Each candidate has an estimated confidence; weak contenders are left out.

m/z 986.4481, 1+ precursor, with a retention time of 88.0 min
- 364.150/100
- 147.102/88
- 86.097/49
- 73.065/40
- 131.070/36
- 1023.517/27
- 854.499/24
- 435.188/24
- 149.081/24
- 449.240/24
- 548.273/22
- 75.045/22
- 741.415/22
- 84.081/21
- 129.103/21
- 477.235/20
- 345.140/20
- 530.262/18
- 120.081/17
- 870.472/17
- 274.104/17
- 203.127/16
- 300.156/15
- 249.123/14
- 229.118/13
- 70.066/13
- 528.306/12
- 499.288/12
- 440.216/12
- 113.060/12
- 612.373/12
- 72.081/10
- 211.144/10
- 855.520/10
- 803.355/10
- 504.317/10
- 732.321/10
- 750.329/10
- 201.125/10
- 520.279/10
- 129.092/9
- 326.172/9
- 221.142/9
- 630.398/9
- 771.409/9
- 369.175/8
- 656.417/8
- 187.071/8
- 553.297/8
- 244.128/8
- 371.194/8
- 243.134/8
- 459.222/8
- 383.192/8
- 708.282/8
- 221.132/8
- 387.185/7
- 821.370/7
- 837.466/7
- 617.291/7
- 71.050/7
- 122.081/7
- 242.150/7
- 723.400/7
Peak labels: 249.123: b2, 364.150: b3, 477.235: b4, 548.273: b5, 750.329: b7, 821.370: b8, 459.222: b4-H2O, 530.262: b5-H2O, 617.291: b6-H2O, 732.321: b7-H2O, 803.355: b8-H2O, 449.240: a4, 520.279: a5, 274.104: internal-ASD, 300.156: internal-DIA, 345.140: internal-ASDA, 387.185: internal-DIAS, 86.097: immonium L/I, 120.081: immonium F
What it could be:
1) TFDIASDAF (prob. 99%)
Modifications: none
Formula: C45H63N9O16
Theoretical neutral mass: 985.4393 Da
Precursor error: +1.6 ppm
Intensity explained: 36%
Bond coverage: 6 of 8
Order taken from the database: T1-F2, S6-D7

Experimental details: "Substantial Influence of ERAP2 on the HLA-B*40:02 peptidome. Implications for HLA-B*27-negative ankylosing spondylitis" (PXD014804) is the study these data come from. Biological source: Homo sapiens. The peptides were measured without protease digestion. Spectra were acquired by HCD fragmentation; the instrument was Q Exactive.